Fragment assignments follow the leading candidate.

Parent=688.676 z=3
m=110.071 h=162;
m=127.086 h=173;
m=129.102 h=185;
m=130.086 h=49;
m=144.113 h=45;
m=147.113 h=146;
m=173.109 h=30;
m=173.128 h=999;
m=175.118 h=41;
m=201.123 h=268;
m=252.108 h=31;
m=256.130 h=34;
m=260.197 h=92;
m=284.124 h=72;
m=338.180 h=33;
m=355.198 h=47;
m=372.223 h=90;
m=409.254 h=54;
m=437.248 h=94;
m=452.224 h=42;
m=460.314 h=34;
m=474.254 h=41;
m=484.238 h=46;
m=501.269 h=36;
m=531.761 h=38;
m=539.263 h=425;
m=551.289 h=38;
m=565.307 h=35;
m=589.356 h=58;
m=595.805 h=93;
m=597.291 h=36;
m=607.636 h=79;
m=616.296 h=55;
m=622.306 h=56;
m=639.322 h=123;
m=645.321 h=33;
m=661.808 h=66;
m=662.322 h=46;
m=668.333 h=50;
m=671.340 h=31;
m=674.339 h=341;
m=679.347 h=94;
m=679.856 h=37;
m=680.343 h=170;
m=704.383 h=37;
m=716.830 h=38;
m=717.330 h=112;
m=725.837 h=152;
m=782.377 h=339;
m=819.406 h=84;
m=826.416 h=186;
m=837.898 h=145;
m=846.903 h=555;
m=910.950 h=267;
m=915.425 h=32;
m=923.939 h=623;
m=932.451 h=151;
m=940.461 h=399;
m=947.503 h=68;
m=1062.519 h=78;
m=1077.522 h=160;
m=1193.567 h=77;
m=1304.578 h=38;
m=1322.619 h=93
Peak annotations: 147.113 is y_1 | 260.197 is y_2 | 460.314 is y_4 | 589.356 is y_5 | 704.383 is y_6 | 819.406 is y_7 | 947.503 is y_8 | 474.254 is y_8(2+) | 1062.519 is y_9 | 531.761 is y_9(2+) | 1193.567 is y_10 | 597.291 is y_10(2+) | 1322.619 is y_11 | 661.808 is y_11(2+) | 725.837 is y_12(2+) | 782.377 is y_13(2+) | 846.903 is y_14(2+) | 932.451 is y_15(2+) | 201.123 is b_2 | 372.223 is b_3 | 501.269 is b_4 | 129.102 is y_1-H2O | 130.086 is y_1-NH3 | 716.830 is y_12-H2O(2+) | 717.330 is y_12-NH3(2+) | 837.898 is y_14-H2O(2+) | 923.939 is y_15-NH3(2+) | 355.198 is b_3-NH3 | 484.238 is b_4-NH3 | 173.128 is a_2
Assignment: SLK[+43.0058]ELQEMDKDDESLIK
Certainty: fairly confident, 90%
Mods: carbamylation on K3
Bonds covered: 14 of 16
Organism: Homo sapiens
Precursor neutral mass: 2063.006 Da
Residues whose order the peaks leave open: S1-L2, S14-L15

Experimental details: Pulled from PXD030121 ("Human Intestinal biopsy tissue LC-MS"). Organism: Homo sapiens. Conditions of this sample: material: colon biopsy tissue; clinical group: severe ulcerative colitis; treatment: none (no infliximab history). Protein digestion was performed with trypsin. The instrument in this experiment was Orbitrap Exploris 480; ions were fragmented by HCD.